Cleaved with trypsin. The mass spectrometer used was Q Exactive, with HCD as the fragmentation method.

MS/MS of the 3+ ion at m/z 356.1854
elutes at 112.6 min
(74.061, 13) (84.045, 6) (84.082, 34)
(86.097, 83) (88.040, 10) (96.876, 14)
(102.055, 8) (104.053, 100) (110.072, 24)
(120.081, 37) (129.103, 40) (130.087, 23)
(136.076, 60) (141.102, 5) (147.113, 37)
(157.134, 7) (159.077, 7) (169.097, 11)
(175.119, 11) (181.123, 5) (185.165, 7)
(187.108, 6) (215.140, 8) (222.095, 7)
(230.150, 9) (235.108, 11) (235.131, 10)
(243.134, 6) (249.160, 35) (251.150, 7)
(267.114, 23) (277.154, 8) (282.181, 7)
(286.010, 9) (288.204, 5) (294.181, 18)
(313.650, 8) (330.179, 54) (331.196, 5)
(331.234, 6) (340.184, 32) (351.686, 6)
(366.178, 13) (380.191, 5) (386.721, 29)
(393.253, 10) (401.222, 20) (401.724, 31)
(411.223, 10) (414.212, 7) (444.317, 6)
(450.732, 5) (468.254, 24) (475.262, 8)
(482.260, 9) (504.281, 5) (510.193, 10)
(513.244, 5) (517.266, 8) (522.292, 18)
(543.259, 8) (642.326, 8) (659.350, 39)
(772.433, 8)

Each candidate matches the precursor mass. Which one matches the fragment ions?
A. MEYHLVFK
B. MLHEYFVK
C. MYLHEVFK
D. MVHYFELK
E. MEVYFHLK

Best fit: C

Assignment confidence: high
Peak annotations:
104.053 → imm(M)
86.097 → imm(L/I)
136.076 → imm(Y)
330.179 → y5++
129.103 → y1-H2O
659.350 → y5
120.081 → imm(F)
147.113 → y1
84.082 → imm(K-NH3)
386.721 → y6++
468.254 → y7++
110.072 → imm(H)
130.087 → y1-NH3
267.114 → a2
294.181 → y2
522.292 → y4
366.178 → internal HEV
74.061 → y1++
393.253 → y3
772.433 → y6
277.154 → y2-NH3
102.055 → imm(E)
642.326 → y5-NH3
543.259 → internal YLHE
414.212 → internal YLH
251.150 → internal LH
84.045 → imm(E-H2O)
513.244 → internal HEVF
380.191 → internal LHE
504.281 → y4-H2O